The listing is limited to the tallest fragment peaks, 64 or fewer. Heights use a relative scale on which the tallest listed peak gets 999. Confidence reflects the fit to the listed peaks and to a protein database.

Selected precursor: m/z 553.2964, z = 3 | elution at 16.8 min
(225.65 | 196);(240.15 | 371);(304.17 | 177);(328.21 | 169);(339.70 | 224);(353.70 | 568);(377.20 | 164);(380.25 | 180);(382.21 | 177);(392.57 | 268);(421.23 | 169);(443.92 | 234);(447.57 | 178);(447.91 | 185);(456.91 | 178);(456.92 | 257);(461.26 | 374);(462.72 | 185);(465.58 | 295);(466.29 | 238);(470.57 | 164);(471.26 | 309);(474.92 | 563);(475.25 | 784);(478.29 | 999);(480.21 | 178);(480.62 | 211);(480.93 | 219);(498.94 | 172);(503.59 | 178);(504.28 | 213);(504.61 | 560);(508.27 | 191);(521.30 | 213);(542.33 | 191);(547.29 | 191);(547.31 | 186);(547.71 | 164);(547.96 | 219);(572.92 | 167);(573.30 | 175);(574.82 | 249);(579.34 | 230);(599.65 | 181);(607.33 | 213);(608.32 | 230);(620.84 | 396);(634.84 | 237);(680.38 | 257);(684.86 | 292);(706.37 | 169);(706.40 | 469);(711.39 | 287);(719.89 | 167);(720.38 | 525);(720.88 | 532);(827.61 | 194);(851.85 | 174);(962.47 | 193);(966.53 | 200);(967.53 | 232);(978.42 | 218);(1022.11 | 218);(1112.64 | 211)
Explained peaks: b4 (478.29), b5 (607.33), b5++ (304.17), b6 (706.40), b6++ (353.70), b7++ (382.21), b8++ (475.25), b10++ (620.84), b11++ (684.86), b12++ (720.38), b4-NH3 (461.26), a5 (579.34), precursor-H2O+++ (547.29)
Possible peptides:
1. RLAHEVGWKYQAVT, very strong, 99%
Mods: none; Formula: C76H116N22O20; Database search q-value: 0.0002; Precursor neutral mass: 1656.867 Da; Residues whose order the peaks leave open: R1-H4, K9-Y10, V13-T14

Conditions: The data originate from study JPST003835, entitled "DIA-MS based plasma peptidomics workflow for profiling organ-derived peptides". The material is from Mus musculus. Experimental condition: material: pancreas; extract: endogenous peptide extract. The workflow contained no protease digestion step. Mass spectrometer used: timsTOF HT.